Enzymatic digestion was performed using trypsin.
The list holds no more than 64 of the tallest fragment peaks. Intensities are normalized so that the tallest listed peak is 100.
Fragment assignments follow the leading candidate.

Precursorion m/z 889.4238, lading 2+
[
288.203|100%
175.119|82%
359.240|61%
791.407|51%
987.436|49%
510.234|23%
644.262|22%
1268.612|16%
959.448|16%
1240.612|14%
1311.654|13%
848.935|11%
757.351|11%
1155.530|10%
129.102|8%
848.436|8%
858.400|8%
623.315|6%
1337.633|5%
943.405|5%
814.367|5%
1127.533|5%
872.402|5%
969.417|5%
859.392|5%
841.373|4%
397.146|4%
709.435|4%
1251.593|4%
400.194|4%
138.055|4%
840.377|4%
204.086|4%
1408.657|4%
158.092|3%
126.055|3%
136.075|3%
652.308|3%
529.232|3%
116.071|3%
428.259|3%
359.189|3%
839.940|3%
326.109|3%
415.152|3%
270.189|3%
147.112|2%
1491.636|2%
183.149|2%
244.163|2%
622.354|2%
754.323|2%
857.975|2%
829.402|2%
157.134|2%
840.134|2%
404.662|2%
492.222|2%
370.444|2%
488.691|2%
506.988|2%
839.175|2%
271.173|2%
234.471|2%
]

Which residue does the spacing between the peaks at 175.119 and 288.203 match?
Here the gap is 113.084, a match for leucine or isoleucine (L/I) with its residue mass of 113.084.

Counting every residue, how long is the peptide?
16 amino acid residues.

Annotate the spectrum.
y1+ +R 175.119
y2+ +L 288.203
y3+ +A 359.240
y4+ +C[+47.9847] 510.234
y5+ +I 623.315
y7+ +PA 791.407
b4+ 400.194
b5+ +E 529.232
b6+ +D 644.262
b7+ +I 757.351
b8+ +T 858.400
b9+ +E 987.436
b11+ +PA 1155.530
b12+ +I 1268.612
y1-NH3+ 158.092
y2-NH3+ 271.173
y4-H2O+ 492.222
b8-H2O+ 840.377
b8-NH3+ 841.373
b12-NH3+ 1251.593
a9+ 959.448
a11+ 1127.533
a12+ 1240.612

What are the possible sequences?
  AGDREDITEPAIC[+47.9847]ALR: 0.90

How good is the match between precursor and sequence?
Theory gives m/z 889.4229; the error is then +1.0 ppm.

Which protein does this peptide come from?
Catenin beta-1 (Ctnnb1, Q02248), residues 454 to 469.